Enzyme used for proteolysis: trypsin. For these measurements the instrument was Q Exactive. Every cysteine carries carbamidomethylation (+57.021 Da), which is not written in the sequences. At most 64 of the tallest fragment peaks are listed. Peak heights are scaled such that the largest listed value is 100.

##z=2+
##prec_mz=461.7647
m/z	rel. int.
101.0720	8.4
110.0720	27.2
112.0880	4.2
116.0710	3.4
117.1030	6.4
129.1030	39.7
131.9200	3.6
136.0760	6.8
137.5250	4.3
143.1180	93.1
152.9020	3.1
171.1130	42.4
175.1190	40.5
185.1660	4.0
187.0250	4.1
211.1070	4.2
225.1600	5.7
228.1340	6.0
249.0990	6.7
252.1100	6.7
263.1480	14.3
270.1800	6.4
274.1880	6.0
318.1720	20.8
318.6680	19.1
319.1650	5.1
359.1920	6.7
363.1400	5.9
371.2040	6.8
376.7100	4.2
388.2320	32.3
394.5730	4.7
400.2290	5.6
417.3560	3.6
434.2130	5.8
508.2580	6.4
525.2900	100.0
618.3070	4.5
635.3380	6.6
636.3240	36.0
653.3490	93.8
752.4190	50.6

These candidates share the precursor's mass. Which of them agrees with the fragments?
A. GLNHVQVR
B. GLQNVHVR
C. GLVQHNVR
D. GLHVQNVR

C (GLVQHNVR).

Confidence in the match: very strong, 99%
Labelled peaks: 175.1190 = y1, 274.1880 = y2, 388.2320 = y3, 525.2900 = y4, 263.1480 = y4++, 653.3490 = y5, 752.4190 = y6, 376.7100 = y6++, 171.1130 = b2, 270.1800 = b3, 371.2040 = y3-NH3, 508.2580 = y4-NH3, 636.3240 = y5-NH3, 318.6680 = y5-NH3++, 143.1180 = a2, 228.1340 = internal VQ, 252.1100 = internal HN, 101.0720 = imm. Q, 110.0720 = imm. H, 112.0880 = imm. R-NH3